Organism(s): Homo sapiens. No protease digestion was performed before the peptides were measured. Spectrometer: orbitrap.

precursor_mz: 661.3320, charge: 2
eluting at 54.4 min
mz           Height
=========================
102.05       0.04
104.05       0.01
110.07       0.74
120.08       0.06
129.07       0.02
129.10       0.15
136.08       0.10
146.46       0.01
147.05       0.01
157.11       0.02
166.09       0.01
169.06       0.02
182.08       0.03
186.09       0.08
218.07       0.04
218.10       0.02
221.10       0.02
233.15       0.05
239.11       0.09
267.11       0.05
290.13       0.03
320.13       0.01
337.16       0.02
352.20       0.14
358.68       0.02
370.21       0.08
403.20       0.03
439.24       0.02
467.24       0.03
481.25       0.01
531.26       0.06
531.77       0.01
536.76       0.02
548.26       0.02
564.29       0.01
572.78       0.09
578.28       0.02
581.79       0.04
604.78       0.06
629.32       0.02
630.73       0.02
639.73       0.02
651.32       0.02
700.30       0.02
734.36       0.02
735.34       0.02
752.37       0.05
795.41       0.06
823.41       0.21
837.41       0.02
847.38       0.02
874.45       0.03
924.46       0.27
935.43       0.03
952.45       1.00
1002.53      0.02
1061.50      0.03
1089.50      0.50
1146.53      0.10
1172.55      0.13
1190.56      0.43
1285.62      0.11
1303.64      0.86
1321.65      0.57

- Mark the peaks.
  - 233.15: y2
- 370.21: y3
- 467.24: b3
- 564.29: b4
- 752.37: b6
- 823.41: b7
- 952.45: b8
- 1190.56: b10
- 352.20: y3-H2O
- 481.25: y4-H2O
- 837.41: y8-H2O
- 734.36: b6-H2O
- 735.34: b6-NH3
- 403.20: b7-H2O++
- 935.43: b8-NH3
- 1172.55: b10-H2O
- 439.24: a3
- 795.41: a7
- 924.46: a8
- 1321.65: parent
- 221.10: internal HT-H2O
- 239.11: internal HT
- 267.11: internal EH
- 102.05: Imm-E
- 110.07: Imm-H
- 120.08: Imm-F
- 136.08: Imm-Y

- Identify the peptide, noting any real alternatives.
  RYFPSTAEHTL (almost certain)